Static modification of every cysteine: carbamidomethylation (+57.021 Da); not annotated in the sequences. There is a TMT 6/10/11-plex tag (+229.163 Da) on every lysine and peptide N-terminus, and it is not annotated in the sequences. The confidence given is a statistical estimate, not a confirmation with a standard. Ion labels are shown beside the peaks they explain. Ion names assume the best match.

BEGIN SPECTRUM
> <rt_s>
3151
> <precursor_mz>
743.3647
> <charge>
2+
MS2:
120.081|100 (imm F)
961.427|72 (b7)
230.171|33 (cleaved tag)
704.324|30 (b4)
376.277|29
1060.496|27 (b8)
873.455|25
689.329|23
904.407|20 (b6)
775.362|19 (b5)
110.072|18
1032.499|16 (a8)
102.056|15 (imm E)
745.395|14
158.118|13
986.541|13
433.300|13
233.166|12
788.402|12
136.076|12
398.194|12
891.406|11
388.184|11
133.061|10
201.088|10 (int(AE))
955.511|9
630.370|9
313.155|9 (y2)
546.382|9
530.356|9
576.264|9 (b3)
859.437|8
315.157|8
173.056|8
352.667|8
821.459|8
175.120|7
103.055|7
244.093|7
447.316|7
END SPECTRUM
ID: GECQAEGVLFF [0.99]
Monoisotopic mass: 1484.7173 Da; Explained intensity: 52%; Protein: Hemopexin (HPX, P02790); Position in protein: 152-162; Organism: Homo sapiens; Neutral mass: 1484.715 Da; Termini: one end was not made by the enzyme

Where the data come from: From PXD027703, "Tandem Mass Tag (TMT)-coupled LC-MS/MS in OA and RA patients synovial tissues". Material from Homo sapiens was analysed. Experimental condition: run type: fraction series; material: synovial tissue; mixed groups: rheumatoid arthritis pools and osteoarthritis pools; extract: high pH reversed-phase peptide fraction. Protein digestion was performed with trypsin. MS2 spectra: HCD, acquired on Q Exactive.